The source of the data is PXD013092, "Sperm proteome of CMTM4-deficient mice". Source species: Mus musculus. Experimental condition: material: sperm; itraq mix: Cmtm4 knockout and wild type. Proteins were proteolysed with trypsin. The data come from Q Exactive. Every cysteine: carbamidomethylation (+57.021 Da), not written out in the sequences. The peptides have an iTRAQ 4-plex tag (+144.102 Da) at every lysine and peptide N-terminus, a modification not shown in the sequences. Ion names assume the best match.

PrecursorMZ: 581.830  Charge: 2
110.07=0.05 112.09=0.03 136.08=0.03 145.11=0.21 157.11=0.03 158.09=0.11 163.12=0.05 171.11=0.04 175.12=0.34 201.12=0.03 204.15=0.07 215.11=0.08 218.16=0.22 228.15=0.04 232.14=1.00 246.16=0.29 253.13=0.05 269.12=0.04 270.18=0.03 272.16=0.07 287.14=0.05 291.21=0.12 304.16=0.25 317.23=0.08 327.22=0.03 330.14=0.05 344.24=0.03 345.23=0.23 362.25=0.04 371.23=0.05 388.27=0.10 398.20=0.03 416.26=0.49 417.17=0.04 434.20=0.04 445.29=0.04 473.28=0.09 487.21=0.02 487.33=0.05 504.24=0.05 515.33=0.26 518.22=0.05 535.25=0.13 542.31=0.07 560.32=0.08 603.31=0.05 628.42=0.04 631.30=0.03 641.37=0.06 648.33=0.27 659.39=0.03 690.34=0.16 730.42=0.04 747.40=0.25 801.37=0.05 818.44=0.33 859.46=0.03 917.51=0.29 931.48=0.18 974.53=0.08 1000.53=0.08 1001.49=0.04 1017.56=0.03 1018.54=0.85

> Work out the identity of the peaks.
  175.12 y1 +R
  232.14 y2 +G
  434.20 y4 +SD
  535.25 y5 +T
  648.33 y6 +I
  747.40 y7 +V
  818.44 y8 +A
  917.51 y9 +V
  246.16 b1 +T
  345.23 b2 +V
  416.26 b3 +A
  515.33 b4 +V
  628.42 b5 +I
  157.11 y1-H2O
  158.09 y1-NH3
  215.11 y2-NH3
  330.14 y3-NH3
  417.17 y4-NH3
  518.22 y5-NH3
  631.30 y6-NH3
  327.22 b2-H2O
  218.16 a1
  317.23 a2
  388.27 a3
  487.33 a4
  171.11 internal-VA
  270.18 internal-VAV
  112.09 Imm-R-NH3
  145.11 tag ion

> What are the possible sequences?
1. TVAVITSDGR (99%)

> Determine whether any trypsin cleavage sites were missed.
Missed sites: 0.

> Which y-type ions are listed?
y1, y2, y4, y5, y6, y7, y8 and y9.

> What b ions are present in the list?
b1, b2, b3, b4 and b5.